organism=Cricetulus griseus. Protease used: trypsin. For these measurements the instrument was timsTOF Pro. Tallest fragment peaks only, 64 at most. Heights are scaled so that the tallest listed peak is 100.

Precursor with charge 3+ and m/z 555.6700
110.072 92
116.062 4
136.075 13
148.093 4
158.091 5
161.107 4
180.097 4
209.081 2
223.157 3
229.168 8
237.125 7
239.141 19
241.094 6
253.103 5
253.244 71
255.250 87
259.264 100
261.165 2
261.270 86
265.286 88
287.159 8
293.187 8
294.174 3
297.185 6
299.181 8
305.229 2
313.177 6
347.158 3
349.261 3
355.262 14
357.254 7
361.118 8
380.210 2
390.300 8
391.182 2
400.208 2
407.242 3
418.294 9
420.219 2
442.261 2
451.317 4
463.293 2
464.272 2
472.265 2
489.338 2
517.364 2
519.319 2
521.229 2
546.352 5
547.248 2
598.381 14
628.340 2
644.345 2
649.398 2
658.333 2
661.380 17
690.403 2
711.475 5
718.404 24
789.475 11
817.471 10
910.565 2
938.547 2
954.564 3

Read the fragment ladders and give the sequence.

A precursor at m/z 555.6700 with charge 3+ means a neutral mass of 1663.988 Da.

With water plus a proton (19.018) as the starting point, the y ladder from the C-terminus reads:
y1 451.317: +432.299 = K(+304.21)
y2 598.381: +147.064 = F
y3 711.475: +113.094 = L/I
Gap from the last y ion to MH+: 953.52 = residues left unassigned

b ladder from the N-terminus, baseline proton = 1.007:
b1 418.294: +417.287 = L/I with the terminal +304.21
b2 546.352: +128.058 = Q
b3 661.380: +115.028 = D
b4 718.404: +57.024 = G
b5 817.471: +99.067 = V

Between the cleavages of b 817.471 and y 711.475, by the precursor mass: 137.06 = H

The sequence assigned to this spectrum is [TMTpro]-LQDGVHIFK[TMTpro], and its computed mass is 1663.991 Da. The ladders do not distinguish L from I.

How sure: high, 99%
Marked peaks: imm H (110.072) | a(1) (390.300) | b(1) (418.294) | y(1) (451.317) | b(2) (546.352) | y(2) (598.381) | b(3)-NH3 (644.345) | b(3) (661.380) | a(4) (690.403) | y(3) (711.475) | b(4) (718.404) | a(5) (789.475) | b(5) (817.471)